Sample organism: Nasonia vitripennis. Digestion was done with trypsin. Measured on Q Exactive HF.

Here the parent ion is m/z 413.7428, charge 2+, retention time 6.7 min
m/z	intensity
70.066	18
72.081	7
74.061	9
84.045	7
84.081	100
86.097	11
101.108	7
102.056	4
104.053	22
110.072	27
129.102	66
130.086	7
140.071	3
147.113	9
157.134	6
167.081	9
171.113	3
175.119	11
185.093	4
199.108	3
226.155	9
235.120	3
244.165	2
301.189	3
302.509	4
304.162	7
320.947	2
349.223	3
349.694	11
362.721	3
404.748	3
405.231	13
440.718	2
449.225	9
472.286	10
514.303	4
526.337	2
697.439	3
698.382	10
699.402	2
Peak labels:
- y1 +K, 147.113
- y2 +P, 244.165
- y3 +G, 301.189
- y5 +VN, 514.303
- y7 +PS, 698.382
- y7++, 349.694
- b2 +KP, 226.155
- y1-H2O, 129.102
- y1-NH3, 130.086
- a1, 101.108
- p-NH3++, 405.231
- imm. P, 70.066
- imm. V, 72.081
- imm. K-NH3, 84.081
Best hit: KPSVNGPK (confident)
Matched intensity: 61%
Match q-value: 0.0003
Measured neutral mass: 825.471 Da
Residues whose order the peaks leave open: V4-N5